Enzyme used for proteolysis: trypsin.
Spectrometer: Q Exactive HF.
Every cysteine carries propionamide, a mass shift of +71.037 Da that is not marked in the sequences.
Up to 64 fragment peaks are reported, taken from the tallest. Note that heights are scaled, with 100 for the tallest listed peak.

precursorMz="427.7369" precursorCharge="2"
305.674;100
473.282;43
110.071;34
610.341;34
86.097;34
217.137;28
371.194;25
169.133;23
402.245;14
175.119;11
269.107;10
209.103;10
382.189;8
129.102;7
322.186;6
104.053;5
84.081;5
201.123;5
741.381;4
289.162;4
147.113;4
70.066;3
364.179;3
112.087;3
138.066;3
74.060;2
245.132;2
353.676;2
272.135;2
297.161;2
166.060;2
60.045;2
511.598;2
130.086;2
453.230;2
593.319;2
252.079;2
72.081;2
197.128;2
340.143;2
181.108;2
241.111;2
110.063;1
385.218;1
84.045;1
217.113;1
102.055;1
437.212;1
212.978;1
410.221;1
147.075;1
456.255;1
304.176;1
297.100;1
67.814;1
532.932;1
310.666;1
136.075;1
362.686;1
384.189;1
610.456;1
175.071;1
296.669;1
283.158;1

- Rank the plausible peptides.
  IMHAINR
Probability correct: 99%

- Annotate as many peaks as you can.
  86.097 [immonium L/I], 104.053 [immonium M], 110.071 [immonium H], 112.087 [immonium R-NH3], 175.119 [y1+], 181.108 [internal HA-CO], 209.103 [internal HA], 217.137 [a2+], 241.111 [internal MH-CO], 245.132 [b2+], 269.107 [internal MH], 272.135 [y2-NH3+], 289.162 [y2+], 297.161 [y5-NH3++], 305.674 [y5++], 322.186 [internal HAI], 340.143 [internal MHA], 364.179 [b3-H2O+], 371.194 [y6++], 382.189 [b3+], 385.218 [y3-NH3+], 402.245 [y3+], 453.230 [b4+], 456.255 [y4-NH3+], 473.282 [y4+], 593.319 [y5-NH3+], 610.341 [y5+], 741.381 [y6+]

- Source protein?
  Dipeptidyl peptidase 4 (DPP4, P81425), residues 589 to 595.

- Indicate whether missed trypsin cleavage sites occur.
  There are none.

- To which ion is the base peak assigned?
  m/z 305.674 represents y5++, namely the last 5 residues (HAINR), charge 2+.

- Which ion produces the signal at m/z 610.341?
  Ion: y5+. m/z: 610.341. Corresponds to the last 5 residues (HAINR), charge 1+.